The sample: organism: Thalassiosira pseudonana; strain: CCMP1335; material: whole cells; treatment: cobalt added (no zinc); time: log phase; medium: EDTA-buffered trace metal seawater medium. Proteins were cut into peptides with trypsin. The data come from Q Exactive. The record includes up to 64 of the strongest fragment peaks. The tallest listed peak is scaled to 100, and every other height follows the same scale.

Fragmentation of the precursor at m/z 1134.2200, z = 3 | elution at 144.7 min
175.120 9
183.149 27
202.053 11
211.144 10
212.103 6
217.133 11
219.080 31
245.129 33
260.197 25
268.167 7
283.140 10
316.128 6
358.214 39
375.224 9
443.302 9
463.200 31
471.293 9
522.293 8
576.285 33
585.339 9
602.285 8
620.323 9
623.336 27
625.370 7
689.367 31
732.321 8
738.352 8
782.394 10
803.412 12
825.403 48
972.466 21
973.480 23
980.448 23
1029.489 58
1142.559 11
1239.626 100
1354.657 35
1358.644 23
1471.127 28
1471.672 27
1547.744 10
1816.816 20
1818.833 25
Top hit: AM[+15.9949]PFLINPANTDGLIGSNGFDPLGFSDTFDIK
Reliability: very high
Modified residues: oxidation on M2 | Elemental formula: C154H230N36O49S | Calculated mass: 3399.6333 Da | Precursor error: +1.4 ppm | Measured neutral mass: 3399.638 Da
Assigned peaks: 183.149 (int(PL-CO)), 211.144 (int(PL)), 212.103 (int(NP)), 217.133 (int(PF-CO)), 219.080 (b2), 245.129 (int(PF)), 260.197 (y2), 268.167 (int(PLG)), 283.140 (int(NPA)), 316.128 (b3), 358.214 (int(PFL)), 375.224 (y3), 463.200 (b4), 471.293 (int(PFLI)), 522.293 (y4), 576.285 (b5), 585.339 (int(PFLIN)), 620.323 (y11²⁺), 623.336 (y5), 625.370 (b6-CH4SO), 689.367 (b6), 803.412 (b7), 825.403 (y7), 972.466 (y8), 1029.489 (y9), 1142.559 (y10), 1239.626 (y11), 1354.657 (y12), 1358.644 (b13), 1816.816 (y17)